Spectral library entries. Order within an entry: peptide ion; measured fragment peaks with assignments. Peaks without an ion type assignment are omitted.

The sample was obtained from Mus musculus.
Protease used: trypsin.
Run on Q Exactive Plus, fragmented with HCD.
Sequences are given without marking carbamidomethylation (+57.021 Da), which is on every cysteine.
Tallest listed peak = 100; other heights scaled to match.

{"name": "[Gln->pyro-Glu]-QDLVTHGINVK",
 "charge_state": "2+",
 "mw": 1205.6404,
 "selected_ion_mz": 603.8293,
 "data": {"84.045": [8, "a1"], "84.081": [19, "K-NH3 immonium"], "86.097": [100, "L/I immonium"], "87.056": [6, "N immonium"], "101.071": [8, "Q immonium"], "110.071": [29, "H immonium"], "129.102": [26, "y1-H2O"], "130.086": [13, "y1-NH3"], "147.113": [22, "y1"], "340.151": [6, "b3"], "384.721": [7, "y7²⁺"], "530.330": [12, "y5"], "667.389": [10, "y6"], "734.345": [5, "b7"], "768.434": [14, "y7"], "961.474": [9, "b9"]}}
ID confidence: 0.99

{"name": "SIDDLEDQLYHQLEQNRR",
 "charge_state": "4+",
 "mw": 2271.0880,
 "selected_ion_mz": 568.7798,
 "data": {"173.128": [100, "a2"], "175.119": [13, "y1"], "201.123": [25, "b2"], "203.066": [7, "int DD-CO"], "215.138": [10, "int LE-CO"], "229.118": [5, "int ID"], "231.061": [13, "int DD"], "242.150": [4, "int QL"], "243.133": [8, "int LE"], "244.092": [5, "int DQ"], "298.139": [5, "b3-H2O"], "316.150": [6, "b3"], "344.145": [7, "int IDD"], "472.255": [5, "y7²⁺"], "540.785": [15, "y8²⁺"], "622.318": [28, "y9²⁺"], "678.859": [20, "y10²⁺"], "734.377": [19, "y11-NH3²⁺"], "742.888": [31, "y11²⁺"], "791.891": [7, "y12-NH3²⁺"], "800.402": [52, "y12²⁺"], "855.920": [11, "y13-H2O²⁺"], "856.416": [16, "y13-NH3²⁺"], "864.923": [48, "y13²⁺"], "921.471": [14, "y14²⁺"]}}
ID confidence: 0.99

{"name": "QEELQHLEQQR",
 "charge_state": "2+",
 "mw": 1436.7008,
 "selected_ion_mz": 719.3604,
 "data": {"101.072": [18, "a1"], "102.055": [12, "E immonium"], "110.072": [19, "H immonium"], "175.119": [22, "y1"], "230.114": [10, "a2"], "240.098": [14, "b2-H2O"], "241.081": [16, "b2-NH3"], "258.109": [19, "b2"], "266.125": [7, "int QH"], "303.178": [9, "y2"], "369.139": [13, "b3-H2O"], "370.124": [19, "b3-NH3"], "387.150": [16, "b3"], "405.714": [18, "y6²⁺"], "431.238": [17, "y3"], "460.738": [7, "y7-H2O²⁺"], "482.226": [8, "b4-H2O"], "483.211": [8, "b4-NH3"], "500.236": [7, "b4"], "560.279": [36, "y4"], "582.298": [7, "y9-NH3²⁺"], "590.805": [7, "y9²⁺"], "610.281": [13, "b5-H2O"], "673.363": [43, "y5"], "710.352": [67, "precursor-H2O²⁺"], "710.849": [100, "precursor-NH3²⁺"], "748.326": [13, "b6-NH3"], "793.400": [9, "y6-NH3"], "810.422": [75, "y6"], "861.408": [8, "b7-NH3"], "921.458": [10, "y7-NH3"], "938.479": [31, "y7"], "1051.572": [16, "y8"], "1180.609": [16, "y9"]}}
ID confidence: 0.99

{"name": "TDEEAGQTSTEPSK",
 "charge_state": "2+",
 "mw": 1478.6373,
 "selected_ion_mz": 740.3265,
 "data": {"102.055": [13, "E immonium"], "129.102": [27, "y1-H2O"], "130.087": [18, "y1-NH3"], "147.113": [39, "y1"], "189.087": [32, "a2"], "199.072": [13, "b2-H2O"], "217.082": [75, "b2"], "234.145": [19, "y2"], "240.098": [8, "int EAG-H2O"], "258.110": [14, "int EAG"], "331.197": [100, "y3"], "346.123": [37, "b3"], "374.119": [14, "int DEE"], "442.230": [14, "y4-H2O"], "475.167": [19, "b4"], "561.292": [8, "y5"], "648.322": [25, "y6"], "749.369": [38, "y7"], "877.420": [8, "y8"], "934.446": [80, "y9"], "1005.483": [59, "y10"], "1134.521": [21, "y11"], "1263.556": [13, "y12"]}}
ID confidence: 0.99

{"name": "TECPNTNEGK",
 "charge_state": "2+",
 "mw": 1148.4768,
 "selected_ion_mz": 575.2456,
 "data": {"84.045": [5, "E-H2O immonium"], "84.081": [6, "K-NH3 immonium"], "102.055": [5, "E immonium"], "129.102": [8, "y1-H2O"], "130.086": [4, "y1-NH3"], "133.043": [100, "C(cam) immonium"], "147.112": [6, "y1"], "203.103": [73, "a2"], "204.134": [19, "y2"], "212.103": [3, "int PN"], "216.098": [6, "int NT"], "231.098": [54, "b2"], "258.090": [4, "int CP"], "290.081": [4, "int EC"], "313.150": [4, "int PNT"], "315.167": [5, "y3-H2O"], "333.176": [9, "y3"], "363.134": [4, "a3"], "371.672": [4, "y7-NH3²⁺"], "373.119": [3, "b3-H2O"], "380.186": [11, "y7²⁺"], "391.129": [14, "b3"], "427.193": [4, "int PNTN"], "447.221": [8, "y4"], "451.196": [9, "y8-H2O²⁺"], "451.690": [13, "y8-NH3²⁺"], "460.201": [23, "y8²⁺"], "548.271": [10, "y5"], "556.239": [8, "int PNTNE"], "645.283": [6, "y6-NH3"], "662.310": [13, "y6"], "741.352": [5, "y7-H2O"], "742.339": [12, "y7-NH3"], "759.363": [74, "y7"], "902.375": [10, "y8-NH3"], "919.394": [22, "y8"]}}
ID confidence: 0.99